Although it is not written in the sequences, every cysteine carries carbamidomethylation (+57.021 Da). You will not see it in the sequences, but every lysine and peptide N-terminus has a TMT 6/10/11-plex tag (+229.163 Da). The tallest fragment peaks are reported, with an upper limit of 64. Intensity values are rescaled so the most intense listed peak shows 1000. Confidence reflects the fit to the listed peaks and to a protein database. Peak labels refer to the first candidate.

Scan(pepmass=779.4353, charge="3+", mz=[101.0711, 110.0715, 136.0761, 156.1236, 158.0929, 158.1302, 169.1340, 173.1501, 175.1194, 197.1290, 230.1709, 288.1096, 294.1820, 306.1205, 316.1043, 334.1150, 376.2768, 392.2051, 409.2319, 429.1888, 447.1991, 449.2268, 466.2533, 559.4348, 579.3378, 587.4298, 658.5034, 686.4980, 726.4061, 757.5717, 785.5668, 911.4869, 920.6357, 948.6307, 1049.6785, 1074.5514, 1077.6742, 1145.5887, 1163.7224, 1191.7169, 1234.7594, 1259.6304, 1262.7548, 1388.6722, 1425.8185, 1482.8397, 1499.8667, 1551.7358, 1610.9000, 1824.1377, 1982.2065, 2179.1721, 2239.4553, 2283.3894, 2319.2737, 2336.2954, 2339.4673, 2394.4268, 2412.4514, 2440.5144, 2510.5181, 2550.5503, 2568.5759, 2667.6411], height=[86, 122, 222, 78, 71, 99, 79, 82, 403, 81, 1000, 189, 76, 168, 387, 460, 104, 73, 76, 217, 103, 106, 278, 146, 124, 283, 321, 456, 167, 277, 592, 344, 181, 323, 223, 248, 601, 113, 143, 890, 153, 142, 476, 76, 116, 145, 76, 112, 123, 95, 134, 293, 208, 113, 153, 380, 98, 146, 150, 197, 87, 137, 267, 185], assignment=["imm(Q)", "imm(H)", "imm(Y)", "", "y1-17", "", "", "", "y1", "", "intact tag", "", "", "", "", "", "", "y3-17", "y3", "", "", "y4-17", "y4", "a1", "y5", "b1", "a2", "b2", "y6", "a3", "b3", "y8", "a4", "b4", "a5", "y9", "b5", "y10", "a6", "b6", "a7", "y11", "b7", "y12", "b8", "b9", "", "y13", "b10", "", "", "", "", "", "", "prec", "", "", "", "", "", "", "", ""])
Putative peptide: KVVYENAYGQFIGPHR
Match confidence: almost certain, 99%
Molecular formula: C103[13C]8H168N26[15N]2O27 | Backbone bonds with an ion: 14 of 15 | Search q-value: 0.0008 | Precursor neutral mass: 2335.284 Da

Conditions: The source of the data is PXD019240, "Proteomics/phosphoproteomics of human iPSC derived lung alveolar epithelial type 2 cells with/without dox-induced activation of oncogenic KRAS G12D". organism=Homo sapiens. Sample conditions: strain: iPSC line with NKX2-1 GFP and SFTPC tdTomato reporters; material: iPSC-derived alveolar epithelial type 2 cells; genotype: doxycycline-inducible KRAS G12D in AAVS1; extract: whole proteome; tmt mix: doxycycline vs vehicle. The proteins were cleaved with trypsin. Which instrument? Q Exactive HF-X. Fragment m/z values are singly charged equivalents where a charge could be assigned, and as recorded otherwise.